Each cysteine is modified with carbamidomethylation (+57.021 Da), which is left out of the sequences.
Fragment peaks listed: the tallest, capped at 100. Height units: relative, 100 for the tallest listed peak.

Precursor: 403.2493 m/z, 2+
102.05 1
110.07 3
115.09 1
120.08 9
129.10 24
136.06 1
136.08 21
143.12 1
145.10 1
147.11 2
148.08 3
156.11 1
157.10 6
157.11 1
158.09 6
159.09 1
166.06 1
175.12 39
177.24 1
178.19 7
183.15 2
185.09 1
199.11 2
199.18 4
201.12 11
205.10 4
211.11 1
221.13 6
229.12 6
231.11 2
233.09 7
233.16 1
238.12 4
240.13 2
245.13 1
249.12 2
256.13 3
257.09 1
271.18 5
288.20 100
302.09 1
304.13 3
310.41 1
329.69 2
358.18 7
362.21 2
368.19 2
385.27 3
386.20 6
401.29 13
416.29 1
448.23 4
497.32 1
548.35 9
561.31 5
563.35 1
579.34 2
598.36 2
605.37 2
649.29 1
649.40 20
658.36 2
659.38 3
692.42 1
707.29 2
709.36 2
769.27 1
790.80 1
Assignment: GVTFLLR (moderate)
Measured neutral mass: 804.484 Da
Fragment matches: y1 (175.12) | y2 (288.20) | y3 (401.29) | y4 (548.35) | y5 (649.40) | b2 (157.10) | y1-18 (157.11) | y1-17 (158.09) | y2-17 (271.18) | b3-18 (240.13) | a2 (129.10) | VT internal (201.12) | TF-28 internal (221.13) | TF-18 internal (231.11) | TF internal (249.12) | TFL internal (362.21) | imm F (120.08)

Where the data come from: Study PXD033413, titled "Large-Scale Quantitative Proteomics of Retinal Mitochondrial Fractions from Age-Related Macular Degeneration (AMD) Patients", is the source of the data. The sample is from Homo sapiens. Sample conditions: material: retinal pigment epithelium, organelle-enriched fraction; clinical group: early AMD (Minnesota Grading System stage 2). Digest: trypsin. The mass spectrometer used for acquisition was Orbitrap Fusion Lumos.